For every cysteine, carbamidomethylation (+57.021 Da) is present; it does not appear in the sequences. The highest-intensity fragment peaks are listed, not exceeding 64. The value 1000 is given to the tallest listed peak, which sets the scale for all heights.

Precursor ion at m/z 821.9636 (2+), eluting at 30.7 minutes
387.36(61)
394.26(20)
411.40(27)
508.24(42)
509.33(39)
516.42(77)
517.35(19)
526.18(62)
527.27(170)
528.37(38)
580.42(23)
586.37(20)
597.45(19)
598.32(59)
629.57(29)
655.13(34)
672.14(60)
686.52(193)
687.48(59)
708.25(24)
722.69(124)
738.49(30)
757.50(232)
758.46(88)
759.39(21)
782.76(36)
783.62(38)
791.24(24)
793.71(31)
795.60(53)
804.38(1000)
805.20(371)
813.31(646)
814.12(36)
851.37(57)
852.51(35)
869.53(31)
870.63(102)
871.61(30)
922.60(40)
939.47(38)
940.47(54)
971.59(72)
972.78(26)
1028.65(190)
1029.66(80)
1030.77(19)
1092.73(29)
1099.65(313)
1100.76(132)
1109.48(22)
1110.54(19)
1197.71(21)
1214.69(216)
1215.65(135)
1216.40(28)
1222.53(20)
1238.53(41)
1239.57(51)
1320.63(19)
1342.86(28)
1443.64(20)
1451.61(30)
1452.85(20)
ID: QATKDAGTIAGLEVLR
Assignment confidence: 99%
Could also be: n/a
Modified residues: none
Calculated monoisotopic mass: 1641.9050 Da
Order not fixed by the main ion series: Q1-A2, V14-R16
Fragment ions:
| m/z | ion |
|---|---|
| 387.36 | y3 |
| 516.42 | y4 |
| 629.57 | y5 |
| 686.52 | y6 |
| 757.50 | y7 |
| 870.63 | y8 |
| 971.59 | y9 |
| 1028.65 | y10 |
| 1099.65 | y11 |
| 1214.69 | y12 |
| 1342.86 | y13 |
| 722.69 | y14++ |
| 1197.71 | y12-NH3 |
| 411.40 | b4-H2O |
| 527.27 | b5-NH3 |
| 598.32 | b6-NH3 |
| 869.53 | b9-NH3 |
| 939.47 | b10-H2O |
| 940.47 | b10-NH3 |
| 1239.57 | b13-NH3 |
| 813.31 | prec-H2O++ |
| 517.35 | y4 isotope |
| 528.37 | b5-NH3 isotope |
| 687.48 | y6 isotope |
| 758.46 | y7 isotope |
| 871.61 | y8 isotope |
| 972.78 | y9 isotope |
| 1029.66 | y10 isotope |
| 1100.76 | y11 isotope |
| 1215.65 | y12 isotope |

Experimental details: The analysed material came from Trypanosoma brucei. The study examines whether the Trypanosoma brucei zinc-finger protein UMSBP2 acts as a chromatin remodeler. Proteins binding UMSBP2 were captured from cell lysate on an affinity column carrying UMSBP2, eluted with high salt, separated by SDS-PAGE, and gel bands were identified by LC-MS/MS. Recorded for this sample: material: cell lysate; treatment: affinity pull-down with TbUMSBP2 bait; extract: high-salt eluate, SDS-PAGE gel band, tryptic digest. Digestion was done with trypsin. For these measurements the instrument was LTQ Orbitrap and fragmentation was done by CID. MS2 resolution: low (0.5 m/z tolerance).